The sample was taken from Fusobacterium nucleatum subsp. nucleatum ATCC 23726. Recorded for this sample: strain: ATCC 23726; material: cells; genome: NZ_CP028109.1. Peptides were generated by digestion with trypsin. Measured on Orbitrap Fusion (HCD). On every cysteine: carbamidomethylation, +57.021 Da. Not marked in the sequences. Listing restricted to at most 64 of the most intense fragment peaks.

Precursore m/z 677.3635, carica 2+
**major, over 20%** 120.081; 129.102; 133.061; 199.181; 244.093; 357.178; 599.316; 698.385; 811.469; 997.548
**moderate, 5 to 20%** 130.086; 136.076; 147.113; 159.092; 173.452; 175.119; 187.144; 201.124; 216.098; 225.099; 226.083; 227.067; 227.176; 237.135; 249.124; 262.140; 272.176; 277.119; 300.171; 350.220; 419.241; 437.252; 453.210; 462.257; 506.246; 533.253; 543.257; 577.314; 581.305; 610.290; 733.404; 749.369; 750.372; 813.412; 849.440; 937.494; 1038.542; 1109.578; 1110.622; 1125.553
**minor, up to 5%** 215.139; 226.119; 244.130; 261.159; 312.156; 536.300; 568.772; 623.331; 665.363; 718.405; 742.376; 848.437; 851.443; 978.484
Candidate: DQLWLVHSIDK
Match probability: 50%
Could also be: DQLWIVHSIDK, probability 50%
The I/L forms fit the peaks equally well.
Observed mass: 1352.712 Da
Assigned peaks, assuming the first:
129.102,y1-H2O
130.086,y1-NH3
147.113,y1
159.092,Imm-W
201.124,int. SI
216.098,a2
225.099,int. HS
226.083,b2-H2O
227.067,b2-NH3
237.135,int. VH
244.093,b2
244.130,y2-H2O
262.140,y2
272.176,int. LW-CO
300.171,int. LW
350.220,int. LVH
357.178,b3
437.252,int. LVHS
453.210,int. HSID
462.257,y4
536.300,int. WLVH
543.257,b4
581.305,y5-H2O
599.316,y5
698.385,y6
811.469,y7
997.548,y8
1110.622,y9